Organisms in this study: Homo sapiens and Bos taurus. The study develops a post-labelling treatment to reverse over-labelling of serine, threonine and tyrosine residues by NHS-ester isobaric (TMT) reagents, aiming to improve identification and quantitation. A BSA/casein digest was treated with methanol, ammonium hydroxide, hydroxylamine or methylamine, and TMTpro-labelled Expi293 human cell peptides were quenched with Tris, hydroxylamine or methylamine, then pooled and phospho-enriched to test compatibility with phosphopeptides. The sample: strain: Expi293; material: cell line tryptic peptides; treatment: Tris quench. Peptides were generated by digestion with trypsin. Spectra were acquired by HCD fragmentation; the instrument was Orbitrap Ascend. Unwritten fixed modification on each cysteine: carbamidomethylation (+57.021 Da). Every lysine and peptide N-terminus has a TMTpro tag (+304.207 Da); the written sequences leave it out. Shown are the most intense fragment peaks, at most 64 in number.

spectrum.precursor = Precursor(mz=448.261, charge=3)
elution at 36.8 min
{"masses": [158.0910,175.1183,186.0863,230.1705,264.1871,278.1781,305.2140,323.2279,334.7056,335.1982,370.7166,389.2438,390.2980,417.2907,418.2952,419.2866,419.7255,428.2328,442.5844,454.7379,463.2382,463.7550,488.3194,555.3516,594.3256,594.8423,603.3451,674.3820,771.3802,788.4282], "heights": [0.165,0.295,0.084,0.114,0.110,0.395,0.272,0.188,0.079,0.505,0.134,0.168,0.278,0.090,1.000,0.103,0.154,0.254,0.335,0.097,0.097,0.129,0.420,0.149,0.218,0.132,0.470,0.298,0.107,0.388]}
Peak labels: 418.2952 b_1; 335.1982 b_3^2; 603.3451 y_5; 488.3194 y_4; 278.1781 b_2^2; 788.4282 y_7; 442.5844 precursor-17^3; 674.3820 y_6; 175.1183 y_1; 390.2980 a_1; 305.2140 intact tag; 428.2328 b_5^2; 389.2438 y_3; 158.0910 y_1-17; 419.7255 b_5-17^2; 555.3516 b_2; 370.7166 b_4^2; 771.3802 y_7-17; 454.7379 y_8-17^2; 463.2382 y_8^2; 186.0863 int NA
First choice: IHNADVTLR
Confidence: 0.99
Modified residues: only the fixed ones; Theoretical neutral mass: 1341.7689 Da; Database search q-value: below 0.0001; Protein match: Developmentally-regulated GTP-binding protein 1 (DRG1, Q9Y295); Observed mass: 1341.761 Da; Stretches of unproven order: T7-L8